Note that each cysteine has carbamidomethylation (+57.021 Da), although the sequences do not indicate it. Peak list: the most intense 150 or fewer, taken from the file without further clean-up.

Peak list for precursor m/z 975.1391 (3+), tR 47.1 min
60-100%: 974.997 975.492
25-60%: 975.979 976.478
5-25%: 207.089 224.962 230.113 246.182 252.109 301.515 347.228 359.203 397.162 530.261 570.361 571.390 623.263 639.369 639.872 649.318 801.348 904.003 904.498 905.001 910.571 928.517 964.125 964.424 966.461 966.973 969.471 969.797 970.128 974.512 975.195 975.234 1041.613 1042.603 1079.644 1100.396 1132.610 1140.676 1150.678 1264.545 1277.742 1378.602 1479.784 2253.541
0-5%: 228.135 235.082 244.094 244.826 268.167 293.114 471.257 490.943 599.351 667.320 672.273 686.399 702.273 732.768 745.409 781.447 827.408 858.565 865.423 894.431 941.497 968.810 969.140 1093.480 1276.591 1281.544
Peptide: HNYGTEVYETSYAEEAGIKSTTFVVK
Match probability: 90%
Calculated monoisotopic mass: 2922.3923 Da
Error: +1.1 ppm
Matched intensity: 14%
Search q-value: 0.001
Protein match: Peptide chain release factor 2 (prfB, A0ABY6I5Y6)
Taxon: Streptomyces peucetius
Neutral mass: 2922.395 Da
Order taken from the database: H1-N2, Y3-E6, T10-S11, A13-E15, G17-K19, S20-V24, V25-K26
Labelled peaks:
m/z 235.082: b2-NH3
m/z 246.182: y2
m/z 252.109: b2
m/z 397.162: b3-H2O
m/z 702.273: b6
m/z 781.447: y7
m/z 801.348: b7
m/z 964.424: b8
m/z 969.471: prec-NH3+++
m/z 1079.644: y10
m/z 1093.480: b9
m/z 1150.678: y11
m/z 1281.544: b11
m/z 1479.784: y14

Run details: This one is from Streptomyces peucetius subsp. caesius. Peptides were generated by digestion with trypsin. Spectra were acquired by HCD fragmentation; the instrument was Q Exactive HF.